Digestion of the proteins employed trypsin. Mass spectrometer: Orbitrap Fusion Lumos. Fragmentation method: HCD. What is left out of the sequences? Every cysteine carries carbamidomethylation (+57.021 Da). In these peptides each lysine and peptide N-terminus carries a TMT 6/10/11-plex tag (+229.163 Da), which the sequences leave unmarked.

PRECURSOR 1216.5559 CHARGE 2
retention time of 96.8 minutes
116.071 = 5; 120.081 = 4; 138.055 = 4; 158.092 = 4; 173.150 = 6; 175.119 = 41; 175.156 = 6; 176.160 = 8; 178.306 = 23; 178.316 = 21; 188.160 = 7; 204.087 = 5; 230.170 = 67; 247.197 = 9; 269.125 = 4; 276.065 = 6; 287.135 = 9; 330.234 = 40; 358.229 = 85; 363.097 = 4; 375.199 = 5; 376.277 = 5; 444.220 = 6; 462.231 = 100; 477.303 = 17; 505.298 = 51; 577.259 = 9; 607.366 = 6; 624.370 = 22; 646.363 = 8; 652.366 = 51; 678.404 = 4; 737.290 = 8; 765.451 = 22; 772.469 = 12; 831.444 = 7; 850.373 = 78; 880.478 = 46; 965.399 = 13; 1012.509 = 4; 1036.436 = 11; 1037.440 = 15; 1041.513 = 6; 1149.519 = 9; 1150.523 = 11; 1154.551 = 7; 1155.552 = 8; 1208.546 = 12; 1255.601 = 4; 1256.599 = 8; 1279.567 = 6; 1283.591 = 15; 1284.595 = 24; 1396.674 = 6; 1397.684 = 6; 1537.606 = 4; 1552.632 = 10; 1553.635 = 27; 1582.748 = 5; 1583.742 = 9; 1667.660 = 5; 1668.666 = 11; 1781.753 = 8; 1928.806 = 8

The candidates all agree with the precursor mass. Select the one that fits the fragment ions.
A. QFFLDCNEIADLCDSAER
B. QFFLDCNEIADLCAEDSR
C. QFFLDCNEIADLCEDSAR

The answer is A. b and y ions matched to peaks: 20 for A, 18 for B and 18 for C.

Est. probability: 99%
Fragment matches: 175.119 y1 | 375.199 y3 | 462.231 y4 | 577.259 y5 | 737.290 y6 | 850.373 y7 | 965.399 y8 | 1036.436 y9 | 1149.519 y10 | 1552.632 y13 | 1667.660 y14 | 358.229 b1 | 505.298 b2 | 652.366 b3 | 765.451 b4 | 880.478 b5 | 1154.551 b7 | 1283.591 b8 | 1396.674 b9 | 1582.748 b11 | 158.092 y1-17 | 287.135 y2-17 | 444.220 y4-18 | 330.234 a1 | 477.303 a2 | 624.370 a3 | 1255.601 a8 | 276.065 internal DC | 363.097 internal CDS | 120.081 immonium F | 230.170 tag ion | 1150.523 y10+i | 1155.552 b7+i | 1284.595 b8+i | 1397.684 b9+i | 1583.742 b11+i | 1668.666 y14+i